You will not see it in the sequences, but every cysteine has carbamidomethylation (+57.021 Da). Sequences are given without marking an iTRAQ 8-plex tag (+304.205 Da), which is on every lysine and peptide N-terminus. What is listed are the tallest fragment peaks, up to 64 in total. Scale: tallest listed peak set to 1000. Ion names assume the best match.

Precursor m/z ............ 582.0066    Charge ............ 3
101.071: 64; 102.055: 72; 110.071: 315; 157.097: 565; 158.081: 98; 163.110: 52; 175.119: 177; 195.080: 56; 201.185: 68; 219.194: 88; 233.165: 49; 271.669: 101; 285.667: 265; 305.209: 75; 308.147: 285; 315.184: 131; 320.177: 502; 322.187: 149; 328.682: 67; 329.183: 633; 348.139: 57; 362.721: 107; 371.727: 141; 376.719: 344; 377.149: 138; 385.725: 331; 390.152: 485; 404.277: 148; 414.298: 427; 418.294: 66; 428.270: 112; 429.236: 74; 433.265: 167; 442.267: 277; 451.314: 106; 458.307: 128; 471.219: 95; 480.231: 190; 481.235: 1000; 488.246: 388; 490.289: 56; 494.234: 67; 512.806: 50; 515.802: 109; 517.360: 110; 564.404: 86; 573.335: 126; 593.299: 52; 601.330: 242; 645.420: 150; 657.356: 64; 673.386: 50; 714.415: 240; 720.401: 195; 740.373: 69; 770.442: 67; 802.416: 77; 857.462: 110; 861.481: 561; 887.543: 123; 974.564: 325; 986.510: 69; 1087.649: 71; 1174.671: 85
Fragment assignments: 175.119 [y1]; 488.246 [y4]; 601.330 [y5]; 714.415 [y6]; 861.481 [y7]; 974.564 [y8]; 1087.649 [y9]; 1174.671 [y10]; 433.265 [b2]; 285.667 [b3²⁺]; 657.356 [b4]; 329.183 [b4²⁺]; 770.442 [b5]; 385.725 [b5²⁺]; 442.267 [b6²⁺]; 515.802 [b7²⁺]; 471.219 [y4-NH3]; 320.177 [b4-H2O²⁺]; 376.719 [b5-H2O²⁺]; 102.055 [imm(E)]; 110.071 [imm(H)]; 305.209 [whole tag]
Top candidate: AGHSLIFLLPSER (prob. 99%)
Modifications: only the fixed ones
Molecular formula: C73[13C]7H130N21[15N]O21
Bonds covered: 9 of 12
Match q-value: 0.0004
Protein match: ATP-dependent RNA helicase (PTTT1_LOCUS17706, A0A8J9X2L5)
Location: 390-402
Species: Phaeodactylum tricornutum
Neutral mass: 1742.998 Da
Order taken from the database: A1-G2, P10-E12

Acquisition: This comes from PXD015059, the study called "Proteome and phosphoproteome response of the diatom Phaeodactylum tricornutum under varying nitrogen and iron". Species: Phaeodactylum tricornutum. Sample conditions: material: cells. The proteins were cleaved with trypsin. Measured on LTQ Orbitrap Velos.